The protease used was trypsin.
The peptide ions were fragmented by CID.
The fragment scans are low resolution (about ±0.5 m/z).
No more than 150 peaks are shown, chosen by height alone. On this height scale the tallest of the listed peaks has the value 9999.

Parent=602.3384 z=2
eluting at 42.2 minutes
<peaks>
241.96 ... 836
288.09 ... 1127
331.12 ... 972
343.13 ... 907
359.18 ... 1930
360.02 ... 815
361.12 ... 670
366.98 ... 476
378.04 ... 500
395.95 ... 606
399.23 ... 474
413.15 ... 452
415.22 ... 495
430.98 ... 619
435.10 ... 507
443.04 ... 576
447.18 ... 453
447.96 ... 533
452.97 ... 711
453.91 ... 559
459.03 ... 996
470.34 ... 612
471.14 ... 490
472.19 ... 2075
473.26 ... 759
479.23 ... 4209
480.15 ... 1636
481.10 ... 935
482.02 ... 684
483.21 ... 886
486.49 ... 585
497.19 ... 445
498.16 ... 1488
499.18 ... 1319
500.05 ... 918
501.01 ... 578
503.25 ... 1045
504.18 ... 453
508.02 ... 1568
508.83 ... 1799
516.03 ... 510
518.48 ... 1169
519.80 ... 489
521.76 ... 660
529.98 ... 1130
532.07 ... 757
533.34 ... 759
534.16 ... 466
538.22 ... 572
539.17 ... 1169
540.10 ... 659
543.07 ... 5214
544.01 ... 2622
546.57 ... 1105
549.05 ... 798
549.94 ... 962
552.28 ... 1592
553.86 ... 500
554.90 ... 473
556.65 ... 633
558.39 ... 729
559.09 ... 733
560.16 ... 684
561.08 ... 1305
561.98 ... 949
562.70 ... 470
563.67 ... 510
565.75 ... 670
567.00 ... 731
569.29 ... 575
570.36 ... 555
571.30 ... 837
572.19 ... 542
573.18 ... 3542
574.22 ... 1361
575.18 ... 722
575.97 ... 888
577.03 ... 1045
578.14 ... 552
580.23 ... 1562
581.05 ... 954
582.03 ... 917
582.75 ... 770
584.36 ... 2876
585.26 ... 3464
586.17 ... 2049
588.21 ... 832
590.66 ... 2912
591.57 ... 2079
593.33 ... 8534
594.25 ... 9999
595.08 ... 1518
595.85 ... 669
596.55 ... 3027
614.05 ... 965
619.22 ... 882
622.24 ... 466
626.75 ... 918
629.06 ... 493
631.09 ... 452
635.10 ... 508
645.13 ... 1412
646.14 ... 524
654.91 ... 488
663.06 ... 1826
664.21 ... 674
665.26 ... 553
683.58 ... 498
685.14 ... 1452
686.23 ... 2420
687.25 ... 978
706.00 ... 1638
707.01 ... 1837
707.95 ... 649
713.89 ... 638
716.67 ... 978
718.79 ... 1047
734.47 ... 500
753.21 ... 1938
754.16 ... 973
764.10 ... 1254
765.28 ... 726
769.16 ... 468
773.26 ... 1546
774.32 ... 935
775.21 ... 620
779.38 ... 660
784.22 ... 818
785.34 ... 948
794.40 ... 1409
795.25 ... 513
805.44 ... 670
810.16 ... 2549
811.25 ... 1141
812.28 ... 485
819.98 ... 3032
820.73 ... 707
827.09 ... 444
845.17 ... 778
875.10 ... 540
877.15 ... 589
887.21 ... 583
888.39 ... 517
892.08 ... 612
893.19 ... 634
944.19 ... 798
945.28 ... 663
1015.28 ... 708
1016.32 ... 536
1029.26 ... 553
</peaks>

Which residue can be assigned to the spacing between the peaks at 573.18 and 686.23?
The distance between the peaks is 113.05, which fits the residue mass of leucine or isoleucine (L/I), 113.08.

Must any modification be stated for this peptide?
Negative.

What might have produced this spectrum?
STAGNSITLAIR
How sure: secure
Alternatives: none close

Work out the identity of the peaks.
594.25 = precursor-NH3++ | 593.33 = precursor-H2O++ | 573.18 = y5 | 686.23 = y6 | 472.19 = y4 | 359.18 = y3 | 773.26 = y7 | 574.22 = y5 13C | 288.09 = y2 | 687.25 = y6 13C | 614.05 = b7-NH3 | 774.32 = y7 13C | 241.96 = b3-H2O | 473.26 = y4 13C | 430.98 = b5 | 631.09 = b7

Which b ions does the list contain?
b5 and b7.

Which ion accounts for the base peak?
The ion at m/z 594.25 is precursor-NH3++, corresponding to the whole peptide after loss of ammonia.

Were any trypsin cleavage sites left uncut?
Zero.